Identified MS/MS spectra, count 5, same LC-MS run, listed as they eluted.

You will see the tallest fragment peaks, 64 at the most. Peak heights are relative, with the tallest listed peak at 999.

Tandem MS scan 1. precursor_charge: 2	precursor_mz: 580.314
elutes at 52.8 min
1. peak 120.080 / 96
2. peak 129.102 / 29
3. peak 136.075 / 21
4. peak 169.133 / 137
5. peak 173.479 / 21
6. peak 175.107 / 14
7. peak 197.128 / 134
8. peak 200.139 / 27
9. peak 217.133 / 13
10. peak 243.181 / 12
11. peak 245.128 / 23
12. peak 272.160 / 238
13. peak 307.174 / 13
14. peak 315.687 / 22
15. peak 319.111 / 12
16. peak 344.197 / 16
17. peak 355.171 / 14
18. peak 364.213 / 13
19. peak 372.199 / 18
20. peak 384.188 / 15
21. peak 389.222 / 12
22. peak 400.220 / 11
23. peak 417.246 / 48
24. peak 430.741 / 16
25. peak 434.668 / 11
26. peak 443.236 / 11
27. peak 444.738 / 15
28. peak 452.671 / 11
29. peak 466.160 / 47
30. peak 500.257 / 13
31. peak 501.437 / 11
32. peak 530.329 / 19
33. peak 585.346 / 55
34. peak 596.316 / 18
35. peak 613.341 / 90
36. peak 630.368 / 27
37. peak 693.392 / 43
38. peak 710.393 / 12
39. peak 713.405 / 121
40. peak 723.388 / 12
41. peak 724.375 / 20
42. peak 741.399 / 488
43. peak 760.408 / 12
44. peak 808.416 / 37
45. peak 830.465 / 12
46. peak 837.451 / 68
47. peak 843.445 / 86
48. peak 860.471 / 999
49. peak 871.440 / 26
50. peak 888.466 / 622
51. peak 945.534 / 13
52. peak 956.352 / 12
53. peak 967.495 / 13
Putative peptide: SQRAGLQFPVG
Conf.: high
Runners-up: n/a
Formula: C51H82N16O15; Theoretical neutral mass: 1158.6146 Da; Backbone bonds with an ion: 7 of 10
Labelled peaks:
mz,ion
120.080,imm. F
169.133,PV-CO internal
175.107,y2
197.128,PV internal
217.133,FP-CO internal
245.128,FP internal
272.160,y3
307.174,b6++
344.197,FPV internal
355.171,b3-NH3
372.199,b3
443.236,b4
444.738,b8++
500.257,b5
585.346,a6
596.316,b6-NH3
613.341,b6
713.405,a7
723.388,b7-H2O
724.375,b7-NH3
741.399,b7
860.471,a8
871.440,b8-NH3
888.466,b8

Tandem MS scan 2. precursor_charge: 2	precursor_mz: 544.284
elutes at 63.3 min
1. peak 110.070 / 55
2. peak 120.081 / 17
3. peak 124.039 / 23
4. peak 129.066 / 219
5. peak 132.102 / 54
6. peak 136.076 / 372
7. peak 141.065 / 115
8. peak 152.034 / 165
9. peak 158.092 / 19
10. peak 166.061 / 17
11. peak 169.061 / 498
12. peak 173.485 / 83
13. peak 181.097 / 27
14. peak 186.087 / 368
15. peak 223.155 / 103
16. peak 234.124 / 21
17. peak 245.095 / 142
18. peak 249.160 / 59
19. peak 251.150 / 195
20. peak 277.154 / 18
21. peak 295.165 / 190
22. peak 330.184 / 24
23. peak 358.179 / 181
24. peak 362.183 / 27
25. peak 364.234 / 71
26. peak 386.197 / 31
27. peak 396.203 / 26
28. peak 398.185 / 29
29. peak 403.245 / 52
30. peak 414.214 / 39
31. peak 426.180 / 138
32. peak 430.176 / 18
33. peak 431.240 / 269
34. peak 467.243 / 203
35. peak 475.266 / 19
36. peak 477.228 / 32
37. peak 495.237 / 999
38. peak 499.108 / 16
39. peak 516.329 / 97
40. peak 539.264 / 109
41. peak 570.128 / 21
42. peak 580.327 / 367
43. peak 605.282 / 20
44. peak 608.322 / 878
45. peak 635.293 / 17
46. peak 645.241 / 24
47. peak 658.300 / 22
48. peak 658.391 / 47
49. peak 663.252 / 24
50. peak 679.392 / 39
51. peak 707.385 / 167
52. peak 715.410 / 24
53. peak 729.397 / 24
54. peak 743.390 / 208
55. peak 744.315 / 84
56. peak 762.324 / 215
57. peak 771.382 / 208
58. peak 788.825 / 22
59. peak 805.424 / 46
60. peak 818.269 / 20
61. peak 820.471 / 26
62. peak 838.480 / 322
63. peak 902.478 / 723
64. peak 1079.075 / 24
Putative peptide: GQPM[+15.9949]IHIYL
Conf.: high
Runners-up: n/a
Formula: C50H78N12O13S; Theoretical neutral mass: 1086.5532 Da; Backbone bonds with an ion: 5 of 8
Labelled peaks:
mz,ion
110.070,imm. H
132.102,y1
136.076,imm. Y
158.092,a2
169.061,b2-NH3
186.087,b2
277.154,y2-H2O
295.165,y2
358.179,PM[+15.9949]I internal
364.234,IHI internal
398.185,M[+15.9949]IH internal
414.214,HIY internal
430.176,b4
495.237,PM[+15.9949]IH internal
608.322,PM[+15.9949]IHI internal
658.391,y5
771.382,PM[+15.9949]IHIY internal
805.424,y6
838.480,y7-CH4SO
902.478,y7

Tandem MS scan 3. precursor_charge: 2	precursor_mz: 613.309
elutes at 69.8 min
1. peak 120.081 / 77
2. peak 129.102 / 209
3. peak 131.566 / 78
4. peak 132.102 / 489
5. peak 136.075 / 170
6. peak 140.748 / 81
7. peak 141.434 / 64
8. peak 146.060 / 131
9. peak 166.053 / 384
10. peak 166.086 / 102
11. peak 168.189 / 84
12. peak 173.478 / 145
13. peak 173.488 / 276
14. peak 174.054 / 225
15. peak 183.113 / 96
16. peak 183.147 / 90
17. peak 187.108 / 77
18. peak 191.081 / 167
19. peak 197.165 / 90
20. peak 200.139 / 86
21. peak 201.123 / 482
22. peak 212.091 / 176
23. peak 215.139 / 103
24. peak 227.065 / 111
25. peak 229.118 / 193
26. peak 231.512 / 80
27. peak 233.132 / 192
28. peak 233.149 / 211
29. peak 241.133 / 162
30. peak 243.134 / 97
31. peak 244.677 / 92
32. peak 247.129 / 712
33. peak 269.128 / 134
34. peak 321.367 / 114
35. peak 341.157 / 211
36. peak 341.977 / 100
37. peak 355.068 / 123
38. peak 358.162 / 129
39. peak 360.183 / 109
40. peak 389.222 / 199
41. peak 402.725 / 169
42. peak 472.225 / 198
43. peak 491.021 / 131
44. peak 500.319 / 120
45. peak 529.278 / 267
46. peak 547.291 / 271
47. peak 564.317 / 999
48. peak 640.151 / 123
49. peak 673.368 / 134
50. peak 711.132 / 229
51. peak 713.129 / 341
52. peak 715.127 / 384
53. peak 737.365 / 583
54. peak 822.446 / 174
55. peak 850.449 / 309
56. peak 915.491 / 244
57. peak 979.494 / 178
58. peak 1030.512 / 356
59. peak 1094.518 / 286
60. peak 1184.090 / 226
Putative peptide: KM[+15.9949]LFSNIEDI
Conf.: high
Runners-up: n/a
Formula: C54H88N12O18S; Theoretical neutral mass: 1224.6060 Da; Backbone bonds with an ion: 5 of 9
Labelled peaks:
mz,ion
120.081,imm. F
132.102,y1
229.118,y2-H2O
247.129,y2
358.162,y3-H2O
360.183,b6-H2O++
389.222,b3
673.368,b6-CH4SO
737.365,b6
850.449,b7
915.491,b8-CH4SO
979.494,b8
1094.518,b9

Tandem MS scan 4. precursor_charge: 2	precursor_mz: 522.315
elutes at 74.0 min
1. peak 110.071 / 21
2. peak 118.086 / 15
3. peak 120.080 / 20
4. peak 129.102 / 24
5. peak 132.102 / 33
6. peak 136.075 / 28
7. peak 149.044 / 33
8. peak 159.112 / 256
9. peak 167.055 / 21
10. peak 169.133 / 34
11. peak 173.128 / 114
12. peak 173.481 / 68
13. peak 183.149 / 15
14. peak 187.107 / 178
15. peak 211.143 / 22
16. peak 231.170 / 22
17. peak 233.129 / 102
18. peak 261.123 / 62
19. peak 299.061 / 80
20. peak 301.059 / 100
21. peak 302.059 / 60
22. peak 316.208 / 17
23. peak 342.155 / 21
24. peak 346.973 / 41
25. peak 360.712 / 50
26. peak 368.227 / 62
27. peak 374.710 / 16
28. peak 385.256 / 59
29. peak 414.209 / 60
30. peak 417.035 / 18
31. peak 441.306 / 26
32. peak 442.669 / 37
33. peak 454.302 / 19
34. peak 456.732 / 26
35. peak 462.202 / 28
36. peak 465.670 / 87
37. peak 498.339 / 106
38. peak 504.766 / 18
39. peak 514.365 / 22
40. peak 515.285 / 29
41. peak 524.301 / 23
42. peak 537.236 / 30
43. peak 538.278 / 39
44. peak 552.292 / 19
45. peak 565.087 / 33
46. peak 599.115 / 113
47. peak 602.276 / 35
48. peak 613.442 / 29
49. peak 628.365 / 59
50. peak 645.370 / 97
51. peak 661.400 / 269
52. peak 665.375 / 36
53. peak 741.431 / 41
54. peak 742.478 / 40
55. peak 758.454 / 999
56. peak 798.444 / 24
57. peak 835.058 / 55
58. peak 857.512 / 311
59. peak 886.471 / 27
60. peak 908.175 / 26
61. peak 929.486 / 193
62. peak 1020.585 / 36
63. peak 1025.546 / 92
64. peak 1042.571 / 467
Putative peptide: SVVPYLPRL
Conf.: high
Runners-up: n/a
Formula: C50H82N12O12; Theoretical neutral mass: 1042.6175 Da; Backbone bonds with an ion: 6 of 8
Labelled peaks:
mz,ion
132.102,y1
136.075,imm. Y
159.112,a2
183.149,LP-CO internal
187.107,b2
211.143,LP internal
233.129,PY-CO internal
261.123,PY internal
368.227,y3-NH3
385.256,y3
498.339,y4
661.400,y5
741.431,y6-NH3
758.454,y6

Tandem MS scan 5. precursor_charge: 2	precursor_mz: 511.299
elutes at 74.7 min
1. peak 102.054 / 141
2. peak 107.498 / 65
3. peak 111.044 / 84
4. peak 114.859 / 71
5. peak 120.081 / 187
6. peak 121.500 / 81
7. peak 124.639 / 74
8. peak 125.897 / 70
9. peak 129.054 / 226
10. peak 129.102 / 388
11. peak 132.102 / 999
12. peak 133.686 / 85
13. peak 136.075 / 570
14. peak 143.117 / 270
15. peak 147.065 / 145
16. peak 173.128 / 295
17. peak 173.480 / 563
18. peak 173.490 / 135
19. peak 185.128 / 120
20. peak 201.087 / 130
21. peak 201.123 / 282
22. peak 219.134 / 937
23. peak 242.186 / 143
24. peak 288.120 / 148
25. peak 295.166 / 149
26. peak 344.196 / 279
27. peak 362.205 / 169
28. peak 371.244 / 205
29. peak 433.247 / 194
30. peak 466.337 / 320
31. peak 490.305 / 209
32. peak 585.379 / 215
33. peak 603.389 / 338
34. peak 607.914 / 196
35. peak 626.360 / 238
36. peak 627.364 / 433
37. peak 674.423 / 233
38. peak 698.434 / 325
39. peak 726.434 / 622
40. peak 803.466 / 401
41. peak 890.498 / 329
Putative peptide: KLFTLAESL
Conf.: high
Runners-up: n/a
Formula: C48H80N10O14; Theoretical neutral mass: 1020.5855 Da; Backbone bonds with an ion: 6 of 8
Labelled peaks:
mz,ion
102.054,imm. E
120.081,imm. F
132.102,y1
185.128,LA internal
201.087,AE internal
201.123,y2-H2O
219.134,y2
242.186,b2
288.120,AES internal
344.196,LFT-H2O internal
362.205,LFT internal
371.244,b3-H2O
433.247,FTLA internal
490.305,b4
585.379,b5-H2O
603.389,b5
674.423,b6
803.466,b7
890.498,b8

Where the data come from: Source organism: Homo sapiens. Recorded for this sample: run type: fraction series; strain: SK-N-MC expressing HLA-A*02:01; material: cells; health: Ewing sarcoma; treatment: untreated; extract: HLA class I peptides (bb7.2 immunoprecipitation); fraction: 9. Protease treatment was omitted before the peptides were measured. Instrument: Orbitrap Fusion.